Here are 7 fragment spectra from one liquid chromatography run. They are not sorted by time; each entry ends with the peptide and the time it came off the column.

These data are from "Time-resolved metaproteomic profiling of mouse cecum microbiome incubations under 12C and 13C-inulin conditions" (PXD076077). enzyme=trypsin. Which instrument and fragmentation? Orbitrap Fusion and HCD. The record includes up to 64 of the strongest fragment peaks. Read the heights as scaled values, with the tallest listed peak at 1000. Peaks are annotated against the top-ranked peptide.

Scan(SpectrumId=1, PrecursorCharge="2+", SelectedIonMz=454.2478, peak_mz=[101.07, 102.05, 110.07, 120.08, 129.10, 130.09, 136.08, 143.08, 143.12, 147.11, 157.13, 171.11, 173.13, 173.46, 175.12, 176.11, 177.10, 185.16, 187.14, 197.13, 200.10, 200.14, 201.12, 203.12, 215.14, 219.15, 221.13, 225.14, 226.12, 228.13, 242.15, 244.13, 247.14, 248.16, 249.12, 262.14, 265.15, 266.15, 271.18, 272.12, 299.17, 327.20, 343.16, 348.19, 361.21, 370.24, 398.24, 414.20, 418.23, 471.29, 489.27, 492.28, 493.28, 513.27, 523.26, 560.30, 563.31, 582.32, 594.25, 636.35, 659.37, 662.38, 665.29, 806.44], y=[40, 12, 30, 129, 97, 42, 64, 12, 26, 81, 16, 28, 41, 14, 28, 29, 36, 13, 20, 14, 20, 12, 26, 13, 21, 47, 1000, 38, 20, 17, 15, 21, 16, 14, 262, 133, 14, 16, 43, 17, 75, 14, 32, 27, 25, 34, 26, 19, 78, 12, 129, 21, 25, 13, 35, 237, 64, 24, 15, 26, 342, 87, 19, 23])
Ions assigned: y1 +K (147.11), y2 +D (262.14), y3 +V (361.21), y4 +G (418.23), y5 +A (489.27), y6 +A (560.30), y7 +V (659.37), y8 +F (806.44), b2 +TF (249.12), b3 +V (348.19), y1-H2O (129.10), y1-NH3 (130.09), y2-H2O (244.13), a2 (221.13), internal AA (143.08), internal VA-CO (143.12), internal VA (171.11), internal AAG (200.10), internal FV-CO (219.15), internal AGV (228.13), internal VAA (242.15), internal FV (247.14), internal GVD (272.12), internal VAAG (299.17), internal AGVD (343.16), imm. F (120.08)
Matches: {"TFVAAGVDK": "firm"}
tR = 15.5 min

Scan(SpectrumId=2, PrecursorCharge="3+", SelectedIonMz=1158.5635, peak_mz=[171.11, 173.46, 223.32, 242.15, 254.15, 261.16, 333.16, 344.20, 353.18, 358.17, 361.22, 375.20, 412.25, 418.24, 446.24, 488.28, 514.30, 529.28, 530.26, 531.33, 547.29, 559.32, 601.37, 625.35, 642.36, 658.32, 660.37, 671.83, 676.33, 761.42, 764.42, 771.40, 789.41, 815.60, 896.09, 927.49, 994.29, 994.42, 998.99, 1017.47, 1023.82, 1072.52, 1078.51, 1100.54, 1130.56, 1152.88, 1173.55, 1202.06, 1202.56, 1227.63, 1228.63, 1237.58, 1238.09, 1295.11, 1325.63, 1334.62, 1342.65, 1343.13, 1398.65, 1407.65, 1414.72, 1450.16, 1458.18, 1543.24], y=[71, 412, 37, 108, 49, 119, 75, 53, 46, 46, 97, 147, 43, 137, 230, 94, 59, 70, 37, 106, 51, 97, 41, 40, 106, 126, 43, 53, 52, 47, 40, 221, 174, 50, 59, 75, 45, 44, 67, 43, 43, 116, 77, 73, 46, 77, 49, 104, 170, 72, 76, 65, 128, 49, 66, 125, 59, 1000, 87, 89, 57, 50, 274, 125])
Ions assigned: y3 +GGK (261.16), y4 +N (375.20), y5 +L (488.28), y6 +L (601.37), y7 +Y (764.42), y8 +Y (927.49), y11 +KGD (1227.63), y12 +D (1342.65), y12²⁺ (671.83), y21²⁺ (1072.52), y23²⁺ +SD (1173.55), y24²⁺ +G (1202.06), y25²⁺ +A (1237.58), y27²⁺ +PN (1343.13), y28²⁺ +E (1407.65), y29²⁺ +T (1458.18), y31²⁺ +GL (1543.24), b2 +IG (171.11), b3 +A (242.15), b5 +FG (446.24), b6 +L (559.32), b7 +T (660.37), b8 +E (789.41), y4-NH3 (358.17), y12-NH3 (1325.63), y27-NH3²⁺ (1334.62), y28-H2O²⁺ (1398.65), b7-H2O (642.36), b8-H2O (771.40), a5 (418.24), a6 (531.33), a8 (761.42), prec-NH3³⁺ (1152.88), internal GAFG (333.16), y24²⁺+i (1202.56), y11+i (1228.63), y25²⁺+i (1238.09)
Matches: {"IGAFGLTEPNAGSDAGGTETTALDKGDYYLLNGGK": "firm"}
tR = 69.3 min

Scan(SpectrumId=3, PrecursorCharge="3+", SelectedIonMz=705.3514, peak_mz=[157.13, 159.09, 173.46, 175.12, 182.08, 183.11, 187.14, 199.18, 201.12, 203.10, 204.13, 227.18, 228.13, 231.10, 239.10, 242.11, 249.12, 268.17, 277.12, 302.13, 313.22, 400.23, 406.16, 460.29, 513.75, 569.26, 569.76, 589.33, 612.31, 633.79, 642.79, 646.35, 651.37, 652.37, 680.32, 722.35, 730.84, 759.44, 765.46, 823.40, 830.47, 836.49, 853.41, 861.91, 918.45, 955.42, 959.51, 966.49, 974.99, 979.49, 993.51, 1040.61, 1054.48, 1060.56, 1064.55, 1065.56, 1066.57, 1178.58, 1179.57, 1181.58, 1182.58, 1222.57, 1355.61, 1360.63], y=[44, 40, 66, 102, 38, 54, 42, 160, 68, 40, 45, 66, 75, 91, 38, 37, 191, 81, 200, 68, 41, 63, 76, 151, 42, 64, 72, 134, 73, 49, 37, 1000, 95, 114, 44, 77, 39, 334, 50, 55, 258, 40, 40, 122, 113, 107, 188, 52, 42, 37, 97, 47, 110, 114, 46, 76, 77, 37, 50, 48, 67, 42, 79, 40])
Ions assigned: y1 +R (175.12), y4 +SVV (460.29), y5 +E (589.33), y6 +G (646.35), y7 +I (759.44), y8 +A (830.47), y9 +E (959.51), y10 +T (1060.56), b2 +FE (277.12), b3 +E (406.16), b8 (955.42), b9 +V (1054.48), b11²⁺ +TE (642.79), b12 +A (1355.61), y18-H2O²⁺ (974.99), b10-H2O²⁺ (569.26), b11-H2O²⁺ (633.79), a2 (249.12), internal VT-H2O (183.11), internal VT (201.12), internal TE-CO (203.10), internal TE (231.10), internal TEA (302.13), b10-H2O²⁺+i (569.76)
Matches: {"FEEYKGSNVTEAIGESVVR": "firm"}
tR = 45.7 min

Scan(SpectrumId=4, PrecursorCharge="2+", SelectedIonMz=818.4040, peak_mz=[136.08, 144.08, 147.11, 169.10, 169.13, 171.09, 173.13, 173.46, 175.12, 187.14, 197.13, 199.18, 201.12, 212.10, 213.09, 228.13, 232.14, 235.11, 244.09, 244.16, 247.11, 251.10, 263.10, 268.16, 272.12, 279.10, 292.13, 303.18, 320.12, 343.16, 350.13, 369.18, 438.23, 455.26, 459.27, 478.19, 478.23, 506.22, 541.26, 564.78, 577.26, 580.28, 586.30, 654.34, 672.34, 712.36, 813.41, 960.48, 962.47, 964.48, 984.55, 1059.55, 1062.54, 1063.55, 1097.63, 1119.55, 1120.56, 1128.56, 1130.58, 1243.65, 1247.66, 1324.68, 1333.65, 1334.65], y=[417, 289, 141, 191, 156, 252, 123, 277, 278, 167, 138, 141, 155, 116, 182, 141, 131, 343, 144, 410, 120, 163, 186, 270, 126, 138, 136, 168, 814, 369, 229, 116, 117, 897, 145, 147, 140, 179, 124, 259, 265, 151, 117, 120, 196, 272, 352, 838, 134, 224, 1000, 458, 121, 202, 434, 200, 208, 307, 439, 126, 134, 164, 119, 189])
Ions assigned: y1 +K (147.11), y2 +P (244.16), y4 +PN (455.26), y7 +GAE (712.36), y8 +T (813.41), y9 +F (960.48), y10 +V (1059.55), y11 +A (1130.58), b3 +AGV (228.13), b4 +D (343.16), b5 +Y (506.22), b6 +A (577.26), y4-NH3 (438.23), a5 (478.23), internal GVD (272.12), internal DYA (350.13), imm. Y (136.08)
Matches: {"AGVDYAVFTGAEPNPK": "firm"}
tR = 45.5 min

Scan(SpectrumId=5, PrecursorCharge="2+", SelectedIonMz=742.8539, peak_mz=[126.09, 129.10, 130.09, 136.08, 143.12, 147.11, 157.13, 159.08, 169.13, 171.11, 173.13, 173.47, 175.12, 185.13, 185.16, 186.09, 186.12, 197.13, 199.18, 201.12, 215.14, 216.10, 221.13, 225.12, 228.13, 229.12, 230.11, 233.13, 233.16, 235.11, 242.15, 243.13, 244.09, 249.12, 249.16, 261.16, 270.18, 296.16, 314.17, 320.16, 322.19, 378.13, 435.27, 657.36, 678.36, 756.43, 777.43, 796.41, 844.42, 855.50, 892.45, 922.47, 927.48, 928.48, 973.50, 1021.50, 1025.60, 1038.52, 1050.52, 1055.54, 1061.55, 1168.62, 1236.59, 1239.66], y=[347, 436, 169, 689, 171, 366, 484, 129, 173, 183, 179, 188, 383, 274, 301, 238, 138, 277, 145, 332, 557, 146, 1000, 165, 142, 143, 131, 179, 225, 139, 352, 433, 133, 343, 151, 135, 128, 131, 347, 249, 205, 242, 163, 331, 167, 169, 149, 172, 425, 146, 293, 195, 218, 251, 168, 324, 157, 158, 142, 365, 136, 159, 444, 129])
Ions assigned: y1 +R (175.12), y2 +F (322.19), y3 +I (435.27), y5 +NE (678.36), y6 +V (777.43), y7 +D (892.45), y8 +E (1021.50), y10 +SQ (1236.59), b2 +TF (249.12), a2 (221.13)
Matches: {"TFSQEDVNEIFR": "firm"}
tR = 53.2 min

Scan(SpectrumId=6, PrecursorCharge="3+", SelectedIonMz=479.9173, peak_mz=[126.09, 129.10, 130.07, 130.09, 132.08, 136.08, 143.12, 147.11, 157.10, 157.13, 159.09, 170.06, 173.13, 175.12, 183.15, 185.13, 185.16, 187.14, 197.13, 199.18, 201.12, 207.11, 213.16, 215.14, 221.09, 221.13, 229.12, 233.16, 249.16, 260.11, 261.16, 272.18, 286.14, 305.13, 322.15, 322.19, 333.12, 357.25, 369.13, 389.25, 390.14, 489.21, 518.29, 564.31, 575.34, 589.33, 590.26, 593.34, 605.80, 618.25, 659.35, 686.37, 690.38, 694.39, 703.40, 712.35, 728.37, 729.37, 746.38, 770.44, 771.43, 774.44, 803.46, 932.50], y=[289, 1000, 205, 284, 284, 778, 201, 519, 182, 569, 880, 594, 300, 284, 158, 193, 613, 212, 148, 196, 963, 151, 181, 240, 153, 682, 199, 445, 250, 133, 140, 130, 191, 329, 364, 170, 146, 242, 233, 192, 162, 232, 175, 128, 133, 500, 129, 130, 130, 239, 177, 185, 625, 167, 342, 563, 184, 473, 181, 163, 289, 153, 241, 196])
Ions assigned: y1 +K (147.11), y3 +NK (389.25), y4 +E (518.29), y5 +A (589.33), y6 +T (690.38), y7 +L (803.46), y8 +E (932.50), y1-H2O (129.10), y1-NH3 (130.09), a2 (322.15), internal GVE (286.14), imm. Y (136.08), imm. W (159.09)
Matches: {"WYGVELTAENKK": "firm"}
tR = 33.0 min

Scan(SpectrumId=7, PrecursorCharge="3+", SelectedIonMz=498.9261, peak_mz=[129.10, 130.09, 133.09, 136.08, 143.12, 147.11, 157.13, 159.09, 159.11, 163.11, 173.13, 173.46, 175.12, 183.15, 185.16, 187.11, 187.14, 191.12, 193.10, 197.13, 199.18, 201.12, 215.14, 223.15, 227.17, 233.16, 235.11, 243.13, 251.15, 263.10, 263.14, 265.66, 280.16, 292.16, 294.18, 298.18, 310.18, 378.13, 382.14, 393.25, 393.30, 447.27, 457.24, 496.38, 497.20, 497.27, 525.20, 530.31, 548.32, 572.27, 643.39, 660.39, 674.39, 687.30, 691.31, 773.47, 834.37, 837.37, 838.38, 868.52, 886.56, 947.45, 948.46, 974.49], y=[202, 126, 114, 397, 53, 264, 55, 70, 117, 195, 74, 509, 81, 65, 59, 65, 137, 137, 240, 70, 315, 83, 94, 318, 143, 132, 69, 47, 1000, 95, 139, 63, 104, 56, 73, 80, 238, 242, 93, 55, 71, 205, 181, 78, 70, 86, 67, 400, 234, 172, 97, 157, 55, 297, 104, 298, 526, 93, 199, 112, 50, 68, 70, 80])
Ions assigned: y1 +K (147.11), y2 +Y (310.18), y3 +F (457.24), y4 +D (572.27), y5 +D (687.30), y6 +F (834.37), y7 +I (947.45), b2 +HL (251.15), b4 +PV (447.27), b5 +T (548.32), y1-H2O (129.10), y1-NH3 (130.09), y2-H2O (292.16), b5-H2O (530.31), b5-H2O²⁺ (265.66), b6-H2O (643.39), a2 (223.15), internal VT-CO (173.13), internal TI-CO (187.14), internal PV (197.13), internal VT (201.12), internal TI (215.14), internal FD-CO (235.11), internal FD (263.10), internal PVT-H2O (280.16), internal PVT (298.18), internal FDD (378.13), internal FDDF (525.20), imm. Y (136.08), y7+i (948.46)
Matches: {"HLPVTIFDDFYK": "firm"}
tR = 66.1 min